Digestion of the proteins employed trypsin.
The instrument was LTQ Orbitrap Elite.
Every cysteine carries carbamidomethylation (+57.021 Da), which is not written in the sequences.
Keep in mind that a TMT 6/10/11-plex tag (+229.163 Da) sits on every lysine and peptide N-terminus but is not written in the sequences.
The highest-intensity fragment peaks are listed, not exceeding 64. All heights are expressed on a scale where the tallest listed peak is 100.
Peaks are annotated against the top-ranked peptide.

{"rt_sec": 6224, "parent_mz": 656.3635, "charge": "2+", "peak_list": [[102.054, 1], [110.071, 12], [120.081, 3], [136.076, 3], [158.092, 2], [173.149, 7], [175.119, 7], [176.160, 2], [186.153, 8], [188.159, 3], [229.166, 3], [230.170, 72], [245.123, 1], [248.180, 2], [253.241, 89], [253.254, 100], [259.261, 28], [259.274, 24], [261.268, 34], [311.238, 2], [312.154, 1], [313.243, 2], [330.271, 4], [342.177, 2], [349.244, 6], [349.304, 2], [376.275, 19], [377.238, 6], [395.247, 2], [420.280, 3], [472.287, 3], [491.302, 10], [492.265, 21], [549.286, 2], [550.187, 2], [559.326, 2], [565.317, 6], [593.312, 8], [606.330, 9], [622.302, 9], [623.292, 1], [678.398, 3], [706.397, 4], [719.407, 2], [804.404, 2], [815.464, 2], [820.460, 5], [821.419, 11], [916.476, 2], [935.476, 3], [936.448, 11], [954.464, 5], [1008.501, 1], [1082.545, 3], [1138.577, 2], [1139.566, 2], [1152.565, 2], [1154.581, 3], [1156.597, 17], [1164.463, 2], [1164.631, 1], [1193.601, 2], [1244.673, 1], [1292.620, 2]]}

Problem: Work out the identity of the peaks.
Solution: whole tag (230.17), b2+ (492.27), y1+ (376.28), b5+ (821.42), b6+ (936.45), y2+ (491.30), y3+ (606.33), b3+ (593.31), a1+ (349.24), b1+ (377.24), a3+ (565.32), y5+ (820.46), b4+ (706.40), a4+ (678.40), imm. F (120.08), y4+ (719.41)

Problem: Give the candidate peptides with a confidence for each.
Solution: FDTIDDK (prob. 99%)

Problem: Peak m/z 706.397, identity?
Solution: The signal at m/z 706.397 is annotated b4+: the first 4 residues (FDTI), charge 1+.

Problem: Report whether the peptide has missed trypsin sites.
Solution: Count: 0.

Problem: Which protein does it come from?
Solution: Signal recognition particle receptor subunit alpha (MGAL_10B015751, A0A8B6DKL4), residues 589 to 595.

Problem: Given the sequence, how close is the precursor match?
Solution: By calculation the m/z is 656.3635, which means an error of +0.1 ppm.